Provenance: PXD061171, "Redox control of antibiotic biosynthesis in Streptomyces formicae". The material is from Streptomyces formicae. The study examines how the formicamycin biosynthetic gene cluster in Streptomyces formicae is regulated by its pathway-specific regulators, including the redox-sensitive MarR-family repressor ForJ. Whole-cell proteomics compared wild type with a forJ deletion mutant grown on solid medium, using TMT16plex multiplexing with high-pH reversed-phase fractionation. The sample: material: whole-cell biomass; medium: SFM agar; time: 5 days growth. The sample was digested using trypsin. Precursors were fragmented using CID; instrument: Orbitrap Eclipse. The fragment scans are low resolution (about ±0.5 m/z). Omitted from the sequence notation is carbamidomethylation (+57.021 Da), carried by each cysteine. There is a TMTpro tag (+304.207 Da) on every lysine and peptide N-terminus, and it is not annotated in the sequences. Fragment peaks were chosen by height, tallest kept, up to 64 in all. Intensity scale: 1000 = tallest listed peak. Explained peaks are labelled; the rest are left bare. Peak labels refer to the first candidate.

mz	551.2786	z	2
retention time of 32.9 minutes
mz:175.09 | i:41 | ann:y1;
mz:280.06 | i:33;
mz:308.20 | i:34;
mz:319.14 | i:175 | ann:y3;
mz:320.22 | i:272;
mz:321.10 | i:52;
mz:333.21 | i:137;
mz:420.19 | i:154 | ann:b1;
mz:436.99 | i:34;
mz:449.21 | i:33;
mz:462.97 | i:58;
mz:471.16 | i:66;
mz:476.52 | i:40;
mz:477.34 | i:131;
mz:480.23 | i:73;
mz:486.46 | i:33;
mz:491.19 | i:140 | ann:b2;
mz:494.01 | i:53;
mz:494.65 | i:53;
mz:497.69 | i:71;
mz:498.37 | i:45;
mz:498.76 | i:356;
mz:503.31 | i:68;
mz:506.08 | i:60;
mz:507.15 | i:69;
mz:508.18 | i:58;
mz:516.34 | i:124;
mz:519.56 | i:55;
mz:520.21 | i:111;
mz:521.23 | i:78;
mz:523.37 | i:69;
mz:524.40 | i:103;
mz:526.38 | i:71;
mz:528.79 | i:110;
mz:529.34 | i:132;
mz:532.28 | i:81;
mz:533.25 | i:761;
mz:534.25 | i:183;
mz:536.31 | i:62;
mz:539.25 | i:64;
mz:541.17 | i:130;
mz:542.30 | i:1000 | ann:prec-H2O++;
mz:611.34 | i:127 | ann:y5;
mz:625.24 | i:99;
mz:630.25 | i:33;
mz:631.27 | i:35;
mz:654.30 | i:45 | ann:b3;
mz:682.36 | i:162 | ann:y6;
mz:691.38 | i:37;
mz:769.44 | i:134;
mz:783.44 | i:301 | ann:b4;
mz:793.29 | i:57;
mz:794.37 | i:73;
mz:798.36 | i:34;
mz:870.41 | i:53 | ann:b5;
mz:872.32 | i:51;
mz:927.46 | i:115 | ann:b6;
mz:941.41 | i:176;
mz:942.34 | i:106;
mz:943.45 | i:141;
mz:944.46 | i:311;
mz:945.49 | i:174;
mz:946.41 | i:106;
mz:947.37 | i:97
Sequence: DAYESGR
Reliability: very high
Other contenders: none
Monoisotopic mass: 1100.5423 Da | Share of listed intensity explained: 29% | Neutral mass: 1100.543 Da | Order not shown by the fragments: none